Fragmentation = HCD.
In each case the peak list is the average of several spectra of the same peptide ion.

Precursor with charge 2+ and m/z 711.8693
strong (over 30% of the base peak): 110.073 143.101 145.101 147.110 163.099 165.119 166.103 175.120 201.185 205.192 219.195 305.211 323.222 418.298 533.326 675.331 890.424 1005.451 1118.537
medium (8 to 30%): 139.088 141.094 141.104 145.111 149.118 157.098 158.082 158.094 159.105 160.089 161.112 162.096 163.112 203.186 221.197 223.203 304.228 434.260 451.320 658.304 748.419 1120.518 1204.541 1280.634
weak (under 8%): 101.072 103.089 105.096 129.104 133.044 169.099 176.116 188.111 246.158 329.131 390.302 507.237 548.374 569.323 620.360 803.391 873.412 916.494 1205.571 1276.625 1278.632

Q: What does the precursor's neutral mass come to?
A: From (m/z − 1.00728) × 2 we get 1421.724 Da.

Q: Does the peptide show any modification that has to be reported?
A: Yes - an iTRAQ 8-plex tag on the N-terminus, deamidation on N2 and carbamidomethylation on C7.

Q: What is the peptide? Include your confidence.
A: {"(itraq8)-LN(deam)SQPAC(cam)TAR": "99%"}

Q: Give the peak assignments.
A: Imm-Q at 101.072; Imm-C(cam) at 133.044; y1-NH3 at 158.094; y1 at 175.120; y2 at 246.158; cleaved tag at 305.211; internal PAC(cam) at 329.131; a1 at 390.302; b1 at 418.298; y4 at 507.237; b2 at 533.326; b3 at 620.360; y6-NH3 at 658.304; y6 at 675.331; b4 at 748.419; y7 at 803.391; y8 at 890.424; y9 at 1005.451

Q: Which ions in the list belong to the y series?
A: y1, y2, y4, y6, y7, y8 and y9.

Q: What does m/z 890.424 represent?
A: The peak at m/z 890.424 comes from y8, that is, the last 8 residues (SQPACTAR), charge 1+.

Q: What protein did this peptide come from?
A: Bifunctional polymyxin resistance protein ArnA (arnA, P77398), residues 304 to 313.

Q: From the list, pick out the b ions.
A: b1, b2, b3 and b4.